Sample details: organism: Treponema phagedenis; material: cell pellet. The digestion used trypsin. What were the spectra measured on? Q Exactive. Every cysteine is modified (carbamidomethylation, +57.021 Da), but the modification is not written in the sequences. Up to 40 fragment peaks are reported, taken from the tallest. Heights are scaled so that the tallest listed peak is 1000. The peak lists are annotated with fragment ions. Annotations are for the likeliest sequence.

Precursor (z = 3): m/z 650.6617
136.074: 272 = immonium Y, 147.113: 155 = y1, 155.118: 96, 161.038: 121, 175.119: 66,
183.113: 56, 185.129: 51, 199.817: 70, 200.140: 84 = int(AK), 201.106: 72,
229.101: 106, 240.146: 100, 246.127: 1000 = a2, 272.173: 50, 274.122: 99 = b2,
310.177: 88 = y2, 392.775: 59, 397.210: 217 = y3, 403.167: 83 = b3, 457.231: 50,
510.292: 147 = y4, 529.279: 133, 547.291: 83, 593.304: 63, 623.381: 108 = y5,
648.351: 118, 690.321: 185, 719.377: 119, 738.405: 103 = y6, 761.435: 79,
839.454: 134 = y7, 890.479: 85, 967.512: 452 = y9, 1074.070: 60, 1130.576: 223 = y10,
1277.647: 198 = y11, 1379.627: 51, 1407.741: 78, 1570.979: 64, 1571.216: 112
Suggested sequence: CIEAAKFYGATDIISYK, probability 0.99
Modified residues: only the fixed ones
Formula: C89H136N20O27S
Bonds covered: 12 of 16
Precursor neutral mass: 1948.963 Da
Order taken from the database: C1-I2, A4-K6, G9-A10